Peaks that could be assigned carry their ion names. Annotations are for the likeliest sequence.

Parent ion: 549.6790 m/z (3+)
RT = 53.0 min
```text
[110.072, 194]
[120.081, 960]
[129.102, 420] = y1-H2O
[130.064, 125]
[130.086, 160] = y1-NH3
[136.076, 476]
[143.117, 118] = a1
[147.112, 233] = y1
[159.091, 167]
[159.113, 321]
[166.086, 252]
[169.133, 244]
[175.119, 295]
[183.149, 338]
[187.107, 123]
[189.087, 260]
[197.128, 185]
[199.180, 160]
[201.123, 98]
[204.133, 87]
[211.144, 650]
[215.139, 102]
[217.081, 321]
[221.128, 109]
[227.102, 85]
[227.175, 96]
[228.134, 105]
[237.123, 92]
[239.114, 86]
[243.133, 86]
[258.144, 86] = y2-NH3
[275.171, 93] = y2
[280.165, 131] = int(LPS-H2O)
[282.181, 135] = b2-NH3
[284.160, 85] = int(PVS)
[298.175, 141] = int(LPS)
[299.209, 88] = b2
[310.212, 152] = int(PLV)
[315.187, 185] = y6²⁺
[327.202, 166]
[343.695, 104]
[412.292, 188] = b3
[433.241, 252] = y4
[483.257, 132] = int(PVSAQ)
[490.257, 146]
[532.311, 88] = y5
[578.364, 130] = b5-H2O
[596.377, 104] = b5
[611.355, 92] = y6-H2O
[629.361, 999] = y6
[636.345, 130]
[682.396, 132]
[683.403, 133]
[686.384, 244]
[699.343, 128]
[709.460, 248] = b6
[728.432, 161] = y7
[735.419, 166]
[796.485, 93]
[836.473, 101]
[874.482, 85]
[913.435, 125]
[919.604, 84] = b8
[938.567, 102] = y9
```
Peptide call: [Carbamidomethyl]-LKLPSIPLVPVSAQK
Certainty: low, 60%
Alternative assignments: LK[Carbamidomethyl]LPSIPLVPVSAQK (very low, 10%)

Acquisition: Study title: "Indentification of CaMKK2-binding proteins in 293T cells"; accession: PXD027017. The sample was taken from Homo sapiens. Affinity pull-down of Flag-tagged CaMKK2 from 293T cells under cystine starvation to identify CaMKK2-binding proteins. Flag-CaMKK2 immunoprecipitate is compared with an empty vector Flag control. Conditions of this sample: strain: HEK293T; material: cells; genotype: Flag empty vector; treatment: pull-down control (Flag empty vector); extract: anti-Flag immunoprecipitate. Digestion: trypsin. Run on Q Exactive, fragmented with HCD.